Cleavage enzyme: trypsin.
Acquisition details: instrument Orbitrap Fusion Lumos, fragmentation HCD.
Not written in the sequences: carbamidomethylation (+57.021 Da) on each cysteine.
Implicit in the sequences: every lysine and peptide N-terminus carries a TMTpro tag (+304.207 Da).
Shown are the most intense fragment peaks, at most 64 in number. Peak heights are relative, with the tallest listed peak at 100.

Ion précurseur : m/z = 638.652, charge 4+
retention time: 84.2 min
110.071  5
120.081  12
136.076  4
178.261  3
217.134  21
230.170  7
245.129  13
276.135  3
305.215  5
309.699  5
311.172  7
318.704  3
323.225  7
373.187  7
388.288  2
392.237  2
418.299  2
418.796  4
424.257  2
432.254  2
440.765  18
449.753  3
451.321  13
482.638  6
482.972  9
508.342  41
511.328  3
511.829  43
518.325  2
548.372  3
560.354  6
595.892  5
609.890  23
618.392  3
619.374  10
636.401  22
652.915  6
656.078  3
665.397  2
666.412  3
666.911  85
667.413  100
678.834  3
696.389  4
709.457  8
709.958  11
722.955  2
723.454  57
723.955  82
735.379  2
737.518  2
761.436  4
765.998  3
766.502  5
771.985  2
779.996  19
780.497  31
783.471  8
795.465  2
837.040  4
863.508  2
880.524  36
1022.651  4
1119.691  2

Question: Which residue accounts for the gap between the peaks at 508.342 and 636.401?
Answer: It works out to 128.059, which fits glutamine (Q) (residue mass 128.059).

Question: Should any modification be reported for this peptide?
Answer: No modification to report.

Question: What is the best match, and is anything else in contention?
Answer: KVGEPVNLLIPFQGK 99%

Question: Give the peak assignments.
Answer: 120.081 immonium F, 217.134 internal PF-CO, 245.129 internal PF, 276.135 internal FQ, 305.215 whole tag, 311.172 internal PVN, 318.704 y(3)++, 373.187 internal PFQ, 392.237 y(4)++, 418.796 b(2)++, 424.257 internal PVNL, 432.254 y(5)-NH3++, 440.765 y(5)++, 451.321 y(1), 508.342 y(2), 511.829 b(4)++, 560.354 b(5)++, 609.890 b(6)++, 618.392 y(3)-H2O, 619.374 y(3)-NH3, 636.401 y(3), 666.911 b(7)++, 667.413 y(9)++, 723.454 b(8)++, 723.955 b(8)++ M+1, 737.518 b(1), 779.996 b(9)++, 780.497 b(9)++ M+1, 783.471 y(4), 880.524 y(5), 1022.651 b(4)

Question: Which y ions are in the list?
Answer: y1, y2, y3, y4, y5 and y9.